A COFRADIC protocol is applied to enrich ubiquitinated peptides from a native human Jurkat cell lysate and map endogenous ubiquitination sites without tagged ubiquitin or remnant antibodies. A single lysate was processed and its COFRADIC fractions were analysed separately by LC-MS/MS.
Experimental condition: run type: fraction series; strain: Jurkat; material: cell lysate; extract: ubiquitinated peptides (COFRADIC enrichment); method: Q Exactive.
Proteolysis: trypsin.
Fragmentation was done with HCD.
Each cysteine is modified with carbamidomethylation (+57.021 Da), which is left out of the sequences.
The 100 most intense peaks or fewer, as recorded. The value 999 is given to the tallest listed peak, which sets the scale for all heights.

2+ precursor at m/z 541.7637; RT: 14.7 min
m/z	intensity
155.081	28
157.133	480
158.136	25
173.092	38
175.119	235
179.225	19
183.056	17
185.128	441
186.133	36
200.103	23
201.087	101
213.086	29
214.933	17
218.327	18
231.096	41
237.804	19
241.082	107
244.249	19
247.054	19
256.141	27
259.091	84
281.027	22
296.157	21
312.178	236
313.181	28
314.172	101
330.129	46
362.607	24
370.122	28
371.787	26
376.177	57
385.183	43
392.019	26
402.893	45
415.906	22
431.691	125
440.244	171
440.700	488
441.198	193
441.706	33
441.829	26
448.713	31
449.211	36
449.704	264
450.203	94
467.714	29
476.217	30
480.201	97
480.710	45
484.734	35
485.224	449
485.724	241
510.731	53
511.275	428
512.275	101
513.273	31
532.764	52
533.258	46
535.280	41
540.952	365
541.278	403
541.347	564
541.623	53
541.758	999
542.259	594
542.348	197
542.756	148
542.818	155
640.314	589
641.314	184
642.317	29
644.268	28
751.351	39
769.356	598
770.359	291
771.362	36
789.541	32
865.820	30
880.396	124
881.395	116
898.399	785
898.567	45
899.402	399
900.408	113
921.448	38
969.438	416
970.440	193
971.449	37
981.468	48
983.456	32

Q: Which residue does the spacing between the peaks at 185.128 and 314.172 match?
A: Observed 129.044, residue mass 129.043, matched to glutamine (Q) with deamidation.

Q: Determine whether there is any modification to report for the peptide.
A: Yes. To report: deamidation on Q3.

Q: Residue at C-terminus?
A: Arginine (R)

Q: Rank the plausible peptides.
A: LAQ[+0.9840]EEAQHR
Match probability: 99%

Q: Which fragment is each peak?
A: 157.13 = a2+, 158.14 = a2+ iso1, 173.09 = AQ[+0.9840]-CO internal, 175.12 = y1+, 185.13 = b2+, 186.13 = b2+ iso1, 200.10 = AQ internal, 201.09 = AQ[+0.9840] internal, 231.10 = Q[+0.9840]E-CO internal, 241.08 = Q[+0.9840]E-H2O internal, 256.14 = y4++, 259.09 = Q[+0.9840]E internal, 296.16 = b3-H2O+, 312.18 = y2+, 313.18 = y2+ iso1, 314.17 = b3+, 330.13 = AQ[+0.9840]E internal, 376.18 = y6-H2O++, 385.18 = y6++, 440.70 = y7-H2O++, 441.20 = y7-H2O++ iso1, 449.70 = y7++, 450.20 = y7++ iso1, 476.22 = y8-H2O++, 485.22 = y8++, 485.72 = y8++ iso1, 511.28 = y4+, 512.28 = y4+ iso1, 513.27 = y4+ iso2, 532.76 = p-H2O++, 533.26 = p-NH3++, 640.31 = y5+, 641.31 = y5+ iso1, 642.32 = y5+ iso2, 751.35 = y6-H2O+, 769.36 = y6+, 770.36 = y6+ iso1, 771.36 = y6+ iso2, 880.40 = y7-H2O+, 881.40 = y7-H2O+ iso1, 898.40 = y7+, 899.40 = y7+ iso1, 900.41 = y7+ iso2, 969.44 = y8+, 970.44 = y8+ iso1, 971.45 = y8+ iso2